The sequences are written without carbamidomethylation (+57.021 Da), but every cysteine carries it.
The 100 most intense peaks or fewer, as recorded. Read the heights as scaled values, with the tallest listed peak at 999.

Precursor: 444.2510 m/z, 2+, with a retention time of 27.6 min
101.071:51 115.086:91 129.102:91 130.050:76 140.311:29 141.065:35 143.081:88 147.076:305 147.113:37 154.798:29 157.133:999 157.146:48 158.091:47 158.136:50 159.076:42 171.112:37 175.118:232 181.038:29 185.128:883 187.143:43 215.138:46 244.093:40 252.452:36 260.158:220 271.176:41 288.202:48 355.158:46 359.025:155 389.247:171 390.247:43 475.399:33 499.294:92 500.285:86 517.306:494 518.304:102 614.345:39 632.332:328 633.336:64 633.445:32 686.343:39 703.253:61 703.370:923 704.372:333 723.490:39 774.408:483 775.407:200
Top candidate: LAADQTLR
Estimated confidence: almost certain
Next best: none close
Mods: none; Formula: C37H66N12O13; Monoisotopic mass: 886.4872 Da; Precursor mass error: +0.2 ppm; Share of listed intensity explained: 81%; Backbone bonds with an ion: 7 of 7; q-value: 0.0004
Peak identities: 101.071 [imm Q]; 115.086 [internal-AA-CO]; 143.081 [internal-AA]; 157.133 [a2]; 158.091 [y1-NH3]; 158.136 [a2 isotope]; 175.118 [y1]; 185.128 [b2]; 187.143 [internal-TL-CO]; 215.138 [internal-TL]; 244.093 [internal-DQ]; 271.176 [y2-NH3]; 288.202 [y2]; 389.247 [y3]; 390.247 [y3 isotope]; 499.294 [y4-H2O]; 500.285 [y4-NH3]; 517.306 [y4]; 518.304 [y4 isotope]; 632.332 [y5]; 633.336 [y5 isotope]; 686.343 [y6-NH3]; 703.370 [y6]; 704.372 [y6 isotope]; 774.408 [y7]; 775.407 [y7 isotope]

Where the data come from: The digest was prepared with trypsin. How were the spectra acquired? On Q Exactive, using HCD.